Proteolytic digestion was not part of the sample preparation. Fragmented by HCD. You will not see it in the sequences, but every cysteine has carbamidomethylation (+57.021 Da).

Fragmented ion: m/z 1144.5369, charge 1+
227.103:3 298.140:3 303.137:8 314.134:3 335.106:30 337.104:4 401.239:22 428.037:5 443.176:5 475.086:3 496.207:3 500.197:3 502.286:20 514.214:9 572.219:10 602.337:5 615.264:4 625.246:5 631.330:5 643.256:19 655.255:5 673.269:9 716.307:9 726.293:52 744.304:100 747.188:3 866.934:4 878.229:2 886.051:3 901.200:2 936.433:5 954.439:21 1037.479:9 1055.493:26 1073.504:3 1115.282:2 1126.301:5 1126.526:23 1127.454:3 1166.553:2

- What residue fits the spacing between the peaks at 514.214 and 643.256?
  The spacing of 129.042 matches glutamate (E), whose residue mass is 129.043.

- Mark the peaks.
  227.103,internal PE
298.140,b3
314.134,internal PES
401.239,y4
443.176,internal PESE
496.207,b5-H2O
502.286,y5
514.214,b5
572.219,internal PESEE
615.264,a6
625.246,b6-H2O
631.330,y6
643.256,b6
673.269,internal PESEET
716.307,a7
726.293,b7-H2O
744.304,b7
936.433,b9-H2O
954.439,b9
1037.479,b10-H2O
1055.493,b10
1073.504,y10
1126.526,precursor-H2O

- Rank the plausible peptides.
  APESEETPLTA
Certainty: very high
Could also be: none in contention

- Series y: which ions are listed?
  y4, y5, y6 and y10.

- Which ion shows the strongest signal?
  Identity of m/z 744.304: b7 - the first 7 residues (APESEET), charge 1+.

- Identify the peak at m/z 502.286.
  m/z 502.286, ion y5, the last 5 residues (TPLTA), charge 1+.